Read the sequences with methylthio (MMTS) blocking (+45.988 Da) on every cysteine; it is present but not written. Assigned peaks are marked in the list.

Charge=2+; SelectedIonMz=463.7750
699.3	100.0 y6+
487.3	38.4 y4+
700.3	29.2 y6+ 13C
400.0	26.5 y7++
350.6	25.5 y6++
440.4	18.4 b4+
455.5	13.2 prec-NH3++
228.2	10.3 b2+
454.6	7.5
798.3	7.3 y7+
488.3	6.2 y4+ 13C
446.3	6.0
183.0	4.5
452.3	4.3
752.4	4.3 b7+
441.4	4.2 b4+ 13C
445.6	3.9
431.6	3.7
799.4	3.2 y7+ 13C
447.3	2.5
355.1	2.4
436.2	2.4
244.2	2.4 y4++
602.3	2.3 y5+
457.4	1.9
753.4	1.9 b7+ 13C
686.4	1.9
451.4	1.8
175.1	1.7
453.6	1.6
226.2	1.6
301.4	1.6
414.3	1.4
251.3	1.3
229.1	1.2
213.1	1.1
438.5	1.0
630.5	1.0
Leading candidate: KVPDPSKR
Match probability: 99%
Runners-up: nothing close
PTMs: none
Elemental formula: C40H71N13O12
Calculated mass: 925.5345 Da
Share of listed intensity explained: 84%
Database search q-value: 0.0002
Observed mass: 925.535 Da
Order not shown by the fragments: P5-K7

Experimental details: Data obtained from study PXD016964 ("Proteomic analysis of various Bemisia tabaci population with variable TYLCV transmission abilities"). In terms of species, the sample is from Bemisia tabaci. Sample conditions: material: whole adult insects; medium: cotton seedlings. Enzyme: trypsin. The peptides were measured on LTQ Orbitrap Velos. Fragment masses are of low resolution, good to about 0.5 m/z.